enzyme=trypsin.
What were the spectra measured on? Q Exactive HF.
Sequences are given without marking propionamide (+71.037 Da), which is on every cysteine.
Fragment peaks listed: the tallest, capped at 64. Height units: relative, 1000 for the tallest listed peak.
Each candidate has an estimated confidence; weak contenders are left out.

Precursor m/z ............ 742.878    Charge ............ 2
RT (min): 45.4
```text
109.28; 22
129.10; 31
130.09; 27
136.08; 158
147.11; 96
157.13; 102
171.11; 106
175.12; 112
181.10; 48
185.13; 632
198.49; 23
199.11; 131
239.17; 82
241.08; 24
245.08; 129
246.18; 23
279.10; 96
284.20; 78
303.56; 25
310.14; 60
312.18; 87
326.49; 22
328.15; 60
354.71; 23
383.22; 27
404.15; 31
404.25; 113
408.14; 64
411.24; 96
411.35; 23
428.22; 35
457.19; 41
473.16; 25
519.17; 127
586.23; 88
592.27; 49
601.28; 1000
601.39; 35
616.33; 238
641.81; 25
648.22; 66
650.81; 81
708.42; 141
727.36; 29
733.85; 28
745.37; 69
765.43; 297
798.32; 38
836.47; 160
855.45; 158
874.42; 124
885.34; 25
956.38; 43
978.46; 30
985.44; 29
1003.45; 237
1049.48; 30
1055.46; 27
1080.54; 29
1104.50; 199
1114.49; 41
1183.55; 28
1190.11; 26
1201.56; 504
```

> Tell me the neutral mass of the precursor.
Multiplying (m/z − 1.00728) by 2 gives a neutral mass of 1483.741 Da.

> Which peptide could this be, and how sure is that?
LAVPTEEEPDSAVK
Certainty: almost certain, 99%

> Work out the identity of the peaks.
y(1) 147.11, y(2) 246.18, y(4) 404.25, y(6) 616.33, y(7) 745.37, y(8) 874.42, y(9) 1003.45, y(10) 1104.50, y(11) 1201.56, y(11)(2+) 601.28, b(2) 185.13, b(3) 284.20, y(1)-H2O 129.10, y(1)-NH3 130.09, y(7)-H2O 727.36, y(9)-H2O 985.44, y(11)-H2O 1183.55, y(11)-H2O(2+) 592.27, y(12)-H2O(2+) 641.81, a(2) 157.13, int AV 171.11, int PT-H2O 181.10, int PT 199.11, int PTE-H2O 310.14, int PTE 328.15, int PTEE 457.19, int PTEEE 586.23

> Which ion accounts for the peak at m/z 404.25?
The identity of the m/z 404.25 peak is y(4): the last 4 residues (SAVK), charge 1+.

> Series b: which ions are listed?
b2 and b3.